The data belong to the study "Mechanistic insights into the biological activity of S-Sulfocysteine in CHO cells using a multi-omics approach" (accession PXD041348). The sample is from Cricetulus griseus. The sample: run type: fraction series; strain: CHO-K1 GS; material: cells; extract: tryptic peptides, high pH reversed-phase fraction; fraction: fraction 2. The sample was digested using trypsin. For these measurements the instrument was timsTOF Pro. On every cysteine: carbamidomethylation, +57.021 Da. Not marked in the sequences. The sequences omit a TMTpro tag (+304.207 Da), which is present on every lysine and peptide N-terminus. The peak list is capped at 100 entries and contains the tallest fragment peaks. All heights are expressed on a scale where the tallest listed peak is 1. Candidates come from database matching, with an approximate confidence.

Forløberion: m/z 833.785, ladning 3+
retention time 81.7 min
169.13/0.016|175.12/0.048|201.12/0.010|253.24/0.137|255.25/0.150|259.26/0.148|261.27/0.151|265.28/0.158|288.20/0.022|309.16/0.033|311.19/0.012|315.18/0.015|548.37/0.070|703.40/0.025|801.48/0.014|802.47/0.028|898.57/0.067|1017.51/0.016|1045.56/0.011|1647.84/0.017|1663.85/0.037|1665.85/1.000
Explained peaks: 548.37 (y2), 898.57 (y6), 703.40 (b4), 802.47 (b5), 1045.56 (b7)
Ranking:
1) NVGQVNEQDGGAQPGPVPK: probable
Mods: only the fixed ones; Formula: C95[13C]14H177N27[15N]4O35; Backbone bonds with an ion: 5 of 18; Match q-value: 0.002; From protein: Wolframin (Wfs1, G3GWD5); Location: 203-221; Protein's organism: Cricetulus griseus; Order taken from the database: N1-Q4, N6-E7, Q8-Q13, P14-V17, P18-K19